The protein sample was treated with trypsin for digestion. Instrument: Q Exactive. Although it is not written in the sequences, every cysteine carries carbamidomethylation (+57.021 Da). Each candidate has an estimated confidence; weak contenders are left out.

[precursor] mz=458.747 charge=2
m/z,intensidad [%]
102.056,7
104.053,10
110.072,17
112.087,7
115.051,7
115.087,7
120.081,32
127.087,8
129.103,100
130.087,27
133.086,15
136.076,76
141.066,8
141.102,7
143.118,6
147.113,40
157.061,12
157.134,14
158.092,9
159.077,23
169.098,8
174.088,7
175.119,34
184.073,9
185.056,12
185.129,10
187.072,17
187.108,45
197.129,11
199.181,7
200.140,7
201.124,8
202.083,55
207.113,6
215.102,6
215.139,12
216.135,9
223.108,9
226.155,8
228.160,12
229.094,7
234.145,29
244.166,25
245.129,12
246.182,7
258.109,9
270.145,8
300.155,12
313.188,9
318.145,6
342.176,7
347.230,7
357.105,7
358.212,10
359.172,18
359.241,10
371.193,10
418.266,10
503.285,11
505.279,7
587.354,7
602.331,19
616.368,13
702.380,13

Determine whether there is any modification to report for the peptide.
No modifications to list.

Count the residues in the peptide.
The peptide is 8 residues long.

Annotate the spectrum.
120.081 is imm. F, 129.103 is y1-H2O, 130.087 is y1-NH3, 147.113 is y1, 174.088 is a2, 184.073 is b2-H2O, 185.056 is b2-NH3, 202.083 is b2, 226.155 is y2-H2O, 244.166 is y2, 358.212 is y3, 359.172 is PFN internal, 505.279 is y4, 602.331 is y5

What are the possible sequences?
SNLPFNPK
Confidence: secure, 99%

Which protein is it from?
Cytochrome c oxidase subunit 8, mitochondrial (cox-15, Q1K528), residues 43 to 50.

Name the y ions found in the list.
y1, y2, y3, y4 and y5.

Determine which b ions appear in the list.
b2.